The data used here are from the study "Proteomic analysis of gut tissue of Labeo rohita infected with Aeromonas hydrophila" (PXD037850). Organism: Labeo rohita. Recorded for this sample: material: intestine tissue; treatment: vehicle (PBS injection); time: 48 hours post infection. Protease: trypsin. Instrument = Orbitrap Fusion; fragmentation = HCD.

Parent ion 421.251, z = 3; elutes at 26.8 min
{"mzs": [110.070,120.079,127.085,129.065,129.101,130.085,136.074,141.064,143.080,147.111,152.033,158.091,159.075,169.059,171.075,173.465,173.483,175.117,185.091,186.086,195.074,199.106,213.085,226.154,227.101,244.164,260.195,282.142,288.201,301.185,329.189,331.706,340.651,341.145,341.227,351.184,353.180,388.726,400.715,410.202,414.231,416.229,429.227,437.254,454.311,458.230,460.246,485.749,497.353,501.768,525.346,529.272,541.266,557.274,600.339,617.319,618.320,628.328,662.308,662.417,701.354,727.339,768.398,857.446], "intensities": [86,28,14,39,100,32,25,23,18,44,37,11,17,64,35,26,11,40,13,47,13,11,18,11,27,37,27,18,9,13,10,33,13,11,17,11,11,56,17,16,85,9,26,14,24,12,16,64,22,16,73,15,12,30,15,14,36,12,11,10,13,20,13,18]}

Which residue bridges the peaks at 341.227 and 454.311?
The residue matching the gap of 113.084 is leucine or isoleucine (L/I), residue mass 113.084.

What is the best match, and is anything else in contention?
RAILAHNPEIK
How sure: 99%

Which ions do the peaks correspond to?
147.111 y1; 260.195 y2; 341.227 b3; 454.311 b4; 525.346 b5; 331.706 b6++; 388.726 b7++; 437.254 b8++; 129.101 y1-H2O; 130.085 y1-NH3; 497.353 a5; 341.145 int(NPE); 110.070 immonium H

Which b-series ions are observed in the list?
b3, b4, b5, b6, b7 and b8.

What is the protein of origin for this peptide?
Lactase-like protein (H4Q32_013815, A0ABQ8LT28), residues 907 to 917; the same sequence is also encoded elsewhere (other genes: 1).

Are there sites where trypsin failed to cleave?
1; cleavage was missed after R1.

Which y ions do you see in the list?
y1 and y2.